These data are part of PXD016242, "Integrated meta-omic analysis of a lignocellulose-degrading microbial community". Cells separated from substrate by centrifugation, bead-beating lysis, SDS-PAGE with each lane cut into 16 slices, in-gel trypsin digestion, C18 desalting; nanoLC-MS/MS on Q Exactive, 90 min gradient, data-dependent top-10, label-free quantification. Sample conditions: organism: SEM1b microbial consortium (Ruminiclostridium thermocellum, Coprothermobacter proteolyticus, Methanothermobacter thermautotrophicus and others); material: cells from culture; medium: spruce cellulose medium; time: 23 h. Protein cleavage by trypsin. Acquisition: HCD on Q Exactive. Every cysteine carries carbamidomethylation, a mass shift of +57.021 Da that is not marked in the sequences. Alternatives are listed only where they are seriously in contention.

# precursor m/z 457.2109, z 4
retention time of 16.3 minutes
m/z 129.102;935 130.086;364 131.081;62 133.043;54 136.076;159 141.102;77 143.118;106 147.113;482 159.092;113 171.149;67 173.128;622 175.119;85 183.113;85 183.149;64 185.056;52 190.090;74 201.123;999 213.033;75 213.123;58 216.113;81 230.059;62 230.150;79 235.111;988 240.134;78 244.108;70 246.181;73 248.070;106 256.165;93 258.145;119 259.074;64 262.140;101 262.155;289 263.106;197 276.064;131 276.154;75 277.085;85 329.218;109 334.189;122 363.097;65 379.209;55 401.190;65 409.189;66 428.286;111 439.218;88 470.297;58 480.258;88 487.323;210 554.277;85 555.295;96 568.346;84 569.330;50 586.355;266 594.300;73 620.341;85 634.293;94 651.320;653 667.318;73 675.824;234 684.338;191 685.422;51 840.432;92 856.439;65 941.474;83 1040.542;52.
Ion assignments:
y1 +K: 147.113
y2 +E: 276.154
y3 +Y: 439.218
y7: 856.439
y9²⁺ +NH: 554.277
y11²⁺ +GW: 675.824
b2 +SC: 248.070
b3 +D: 363.097
y1-H2O: 129.102
y1-NH3: 130.086
y2-H2O: 258.145
y11-NH3²⁺: 667.318
b2-H2O: 230.059
Imm-C(cam): 133.043
Imm-Y: 136.076
Imm-W: 159.092
Possible sequences:
* SCDIGWNHSTTKYEK 99%
Modified residues: only the fixed ones | Calculated monoisotopic mass: 1824.8101 Da | Precursor error: +2.4 ppm | Cleavages seen: 8 of 14 | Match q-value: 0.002 | Observed mass: 1824.814 Da